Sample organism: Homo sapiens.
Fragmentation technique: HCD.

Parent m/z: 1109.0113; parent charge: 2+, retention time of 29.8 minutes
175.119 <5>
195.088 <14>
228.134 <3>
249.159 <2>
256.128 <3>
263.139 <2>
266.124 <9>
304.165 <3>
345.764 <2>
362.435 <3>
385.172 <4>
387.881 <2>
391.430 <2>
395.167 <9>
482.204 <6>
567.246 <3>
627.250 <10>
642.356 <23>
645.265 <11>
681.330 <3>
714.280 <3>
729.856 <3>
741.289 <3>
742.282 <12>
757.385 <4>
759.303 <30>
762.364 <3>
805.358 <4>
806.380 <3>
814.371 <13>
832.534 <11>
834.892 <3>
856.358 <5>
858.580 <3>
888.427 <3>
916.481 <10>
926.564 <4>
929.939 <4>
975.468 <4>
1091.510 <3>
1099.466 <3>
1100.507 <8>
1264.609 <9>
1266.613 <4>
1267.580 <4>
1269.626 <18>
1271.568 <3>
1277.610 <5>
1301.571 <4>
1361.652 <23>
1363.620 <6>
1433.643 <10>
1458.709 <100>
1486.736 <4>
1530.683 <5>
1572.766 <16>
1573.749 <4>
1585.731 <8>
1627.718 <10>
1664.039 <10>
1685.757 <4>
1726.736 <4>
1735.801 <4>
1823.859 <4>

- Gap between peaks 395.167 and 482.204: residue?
  Spacing 87.037 -> serine (S), residue mass 87.032.

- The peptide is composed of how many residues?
  It contains 19 residues.

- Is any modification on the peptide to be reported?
  None to report.

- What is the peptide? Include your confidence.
  GHAESYNPPPEYLLSEEER
Assignment confidence: 99%
Other possibilities: none

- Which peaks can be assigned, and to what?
  175.12 (y1), 195.09 (b2), 266.12 (b3), 304.17 (y2), 395.17 (b4), 482.20 (b5), 627.25 (b6-H2O), 645.27 (b6), 681.33 (y11²⁺), 729.86 (y12²⁺), 741.29 (b7-H2O), 742.28 (b7-NH3), 759.30 (b7), 762.36 (y6), 856.36 (b8), 1100.51 (precursor-NH3²⁺), 1264.61 (y10), 1361.65 (y11), 1458.71 (y12), 1572.77 (y13), 1735.80 (y14)

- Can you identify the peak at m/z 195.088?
  The peak at m/z 195.088 comes from b2, that is, the first 2 residues (GH), charge 1+.